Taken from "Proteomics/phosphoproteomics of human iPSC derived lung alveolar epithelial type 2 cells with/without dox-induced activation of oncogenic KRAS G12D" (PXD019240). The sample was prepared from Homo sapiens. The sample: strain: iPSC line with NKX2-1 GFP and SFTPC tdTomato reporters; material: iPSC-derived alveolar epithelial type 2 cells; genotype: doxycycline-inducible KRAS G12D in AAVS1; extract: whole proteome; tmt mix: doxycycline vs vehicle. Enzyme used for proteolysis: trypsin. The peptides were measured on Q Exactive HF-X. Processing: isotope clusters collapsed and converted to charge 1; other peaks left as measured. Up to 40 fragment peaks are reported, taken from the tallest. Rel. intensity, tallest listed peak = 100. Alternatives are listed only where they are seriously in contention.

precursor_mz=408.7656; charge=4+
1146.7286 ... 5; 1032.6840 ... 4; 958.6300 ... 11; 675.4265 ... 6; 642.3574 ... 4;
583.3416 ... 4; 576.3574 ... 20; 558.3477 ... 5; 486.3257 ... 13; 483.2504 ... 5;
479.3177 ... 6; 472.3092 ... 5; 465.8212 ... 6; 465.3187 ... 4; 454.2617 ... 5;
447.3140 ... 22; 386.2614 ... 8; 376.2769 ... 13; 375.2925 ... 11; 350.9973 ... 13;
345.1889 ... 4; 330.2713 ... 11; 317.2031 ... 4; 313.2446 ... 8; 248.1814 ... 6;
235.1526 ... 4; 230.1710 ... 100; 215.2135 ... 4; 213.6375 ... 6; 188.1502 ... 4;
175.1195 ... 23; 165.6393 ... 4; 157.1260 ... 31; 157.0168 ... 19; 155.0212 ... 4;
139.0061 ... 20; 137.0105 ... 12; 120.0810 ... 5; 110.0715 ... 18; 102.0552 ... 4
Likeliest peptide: K(+229.16)QNK(+229.16)VEAK(+229.16) - fairly high, 85%; else (+229.16)-KQNK(+229.16)VEAK(+229.16) - very low, 15%
The fragments leave the site open.
Mods: a TMT 6/10/11-plex tag on K1, a TMT 6/10/11-plex tag on K4 and a TMT 6/10/11-plex tag on K8
Share of listed intensity explained: 47%
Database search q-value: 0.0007
Source protein: Lupus La protein (SSB, P05455)
Protein positions: 197-204
Organism: Homo sapiens
Precursor neutral mass: 1631.033 Da
Explained peaks, taking the likeliest candidate: 102.0552 [imm E], 230.1710 [intact tag], 235.1526 [b2-NH3++], 330.2713 [a1], 376.2769 [y1], 447.3140 [y2], 479.3177 [b4++], 486.3257 [b2], 558.3477 [y3-H2O], 576.3574 [y3], 583.3416 [b3-NH3], 675.4265 [y4], 1032.6840 [y5], 1146.7286 [y6]